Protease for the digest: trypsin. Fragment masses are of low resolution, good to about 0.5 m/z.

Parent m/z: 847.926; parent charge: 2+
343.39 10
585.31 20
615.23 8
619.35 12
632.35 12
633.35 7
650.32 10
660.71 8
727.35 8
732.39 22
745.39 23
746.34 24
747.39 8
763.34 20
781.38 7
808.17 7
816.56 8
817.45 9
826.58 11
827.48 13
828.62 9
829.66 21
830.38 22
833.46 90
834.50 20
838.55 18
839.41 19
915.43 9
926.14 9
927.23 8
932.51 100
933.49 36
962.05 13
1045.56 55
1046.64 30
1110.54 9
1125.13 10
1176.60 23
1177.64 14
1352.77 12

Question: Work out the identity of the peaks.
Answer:
y3 343.39
y5 585.31
b6-H2O 632.35
b6 650.32
y6 732.39
b7-NH3 746.34
b7-NH3 13C 747.39
b7 763.34
y7-NH3 816.56
y7 833.46
y7 13C 834.50
y8-NH3 915.43
y8 932.51
y8 13C 933.49
y9 1045.56
y9 13C 1046.64
b10 1110.54
y10 1176.60
y10 13C 1177.64

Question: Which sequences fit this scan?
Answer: TSDNTMIVTFNQPVK
ID confidence: firm

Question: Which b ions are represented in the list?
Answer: b6, b7 and b10.

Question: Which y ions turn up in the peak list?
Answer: y3, y5, y6, y7, y8, y9 and y10.

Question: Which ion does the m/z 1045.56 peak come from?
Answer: At m/z 1045.56 the ion is y9, which denotes the last 9 residues (IVTFNQPVK), charge 1+.

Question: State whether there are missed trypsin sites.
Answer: No, none.